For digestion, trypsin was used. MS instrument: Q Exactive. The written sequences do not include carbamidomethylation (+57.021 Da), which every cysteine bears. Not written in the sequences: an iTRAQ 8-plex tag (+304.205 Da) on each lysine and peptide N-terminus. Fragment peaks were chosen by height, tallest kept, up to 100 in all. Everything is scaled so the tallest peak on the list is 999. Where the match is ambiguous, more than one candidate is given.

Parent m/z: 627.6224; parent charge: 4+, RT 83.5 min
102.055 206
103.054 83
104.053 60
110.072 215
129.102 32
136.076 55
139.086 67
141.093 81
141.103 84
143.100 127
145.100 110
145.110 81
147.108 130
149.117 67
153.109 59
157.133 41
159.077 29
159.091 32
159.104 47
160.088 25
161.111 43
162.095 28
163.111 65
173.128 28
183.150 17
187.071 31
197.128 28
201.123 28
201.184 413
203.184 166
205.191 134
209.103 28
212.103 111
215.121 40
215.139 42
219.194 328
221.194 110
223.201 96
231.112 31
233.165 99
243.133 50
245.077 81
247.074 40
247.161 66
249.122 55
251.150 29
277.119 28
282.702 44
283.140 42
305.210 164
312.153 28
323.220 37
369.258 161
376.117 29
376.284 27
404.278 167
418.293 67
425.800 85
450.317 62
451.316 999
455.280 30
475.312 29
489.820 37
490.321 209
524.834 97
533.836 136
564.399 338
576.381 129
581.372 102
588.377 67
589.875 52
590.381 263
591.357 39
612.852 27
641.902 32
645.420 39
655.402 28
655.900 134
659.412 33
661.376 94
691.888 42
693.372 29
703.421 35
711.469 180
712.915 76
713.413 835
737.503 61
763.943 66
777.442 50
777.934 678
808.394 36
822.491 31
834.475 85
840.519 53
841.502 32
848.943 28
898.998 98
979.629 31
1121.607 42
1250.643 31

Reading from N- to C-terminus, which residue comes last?
K, lysine.

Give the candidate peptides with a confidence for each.
1. KIESLMDEIEFLK, 0.90

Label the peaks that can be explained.
102.055 [Imm-E], 104.053 [Imm-M], 173.128 [int(SL-CO)], 201.123 [int(SL)], 215.139 [int(IE-CO)], 243.133 [int(IE)], 245.077 [int(DE)], 247.074 [int(MD)], 249.122 [int(EF-CO)], 277.119 [int(EF)], 282.702 [y2^2+], 305.210 [intact tag], 369.258 [b1^2+], 376.117 [int(MDE)], 425.800 [b2^2+], 451.316 [y1], 490.321 [b3^2+], 524.834 [b4-H2O^2+], 533.836 [b4^2+], 564.399 [y2], 581.372 [b5-H2O^2+], 590.381 [b5^2+], 655.900 [b6^2+], 711.469 [y3], 713.413 [b7^2+], 737.503 [b1], 777.934 [b8^2+], 822.491 [y4-H2O], 834.475 [b9^2+], 840.519 [y4], 898.998 [b10^2+], 979.629 [b3]

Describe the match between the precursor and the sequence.
Error +4.8 ppm vs. calculated m/z 627.6194.

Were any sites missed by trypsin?
No cut occurred after K1, so the count is 1.

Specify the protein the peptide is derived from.
Peripherin (PRPH, P41219), residues 217 to 229.

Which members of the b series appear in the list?
b1, b2, b3, b4, b5, b6, b7, b8, b9 and b10.